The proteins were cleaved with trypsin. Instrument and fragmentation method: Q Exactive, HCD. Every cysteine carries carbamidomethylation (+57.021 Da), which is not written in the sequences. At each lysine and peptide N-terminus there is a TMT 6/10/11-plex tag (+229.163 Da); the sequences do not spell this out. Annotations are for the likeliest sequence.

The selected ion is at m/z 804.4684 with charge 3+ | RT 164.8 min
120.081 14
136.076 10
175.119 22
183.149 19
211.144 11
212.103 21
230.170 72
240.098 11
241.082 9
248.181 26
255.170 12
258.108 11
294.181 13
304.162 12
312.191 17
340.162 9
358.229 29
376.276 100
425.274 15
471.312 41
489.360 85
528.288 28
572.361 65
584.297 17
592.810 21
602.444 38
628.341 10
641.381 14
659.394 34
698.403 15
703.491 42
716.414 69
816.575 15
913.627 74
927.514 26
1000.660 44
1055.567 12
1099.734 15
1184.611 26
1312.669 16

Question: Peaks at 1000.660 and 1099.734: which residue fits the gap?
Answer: They sit 99.074 apart, and that matches valine (V) (residue mass 99.068).

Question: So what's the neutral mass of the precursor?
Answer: M = (m/z − 1.00728) × 3 = 2410.383 Da.

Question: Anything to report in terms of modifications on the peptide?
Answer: No.

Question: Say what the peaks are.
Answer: 183.149 [int(PL-CO)]; 211.144 [int(PL)]; 212.103 [int(PN)]; 230.170 [cleaved tag]; 240.098 [int(QE-H2O)]; 258.108 [int(QE)]; 294.181 [int(PLT-H2O)]; 312.191 [int(PLT)]; 340.162 [int(PNQ)]; 358.229 [b1]; 376.276 [y1]; 425.274 [int(PLTL)]; 471.312 [b2]; 489.360 [y2]; 572.361 [b3]; 602.444 [y3]; 641.381 [b4-H2O]; 659.394 [b4]; 698.403 [b5-H2O]; 703.491 [y4]; 716.414 [b5]; 816.575 [y5]; 913.627 [y6]; 927.514 [b7]; 1000.660 [y7]; 1055.567 [b8]; 1099.734 [y8]; 1184.611 [b9]; 1312.669 [b10]

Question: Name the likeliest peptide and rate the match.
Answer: QLTSGPNQEQVSPLTLLK
Match probability: 99%
Alternatives: nothing close

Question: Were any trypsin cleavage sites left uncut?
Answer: No.

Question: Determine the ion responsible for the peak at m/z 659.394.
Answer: The peak at m/z 659.394 is b4: the first 4 residues (QLTS), charge 1+.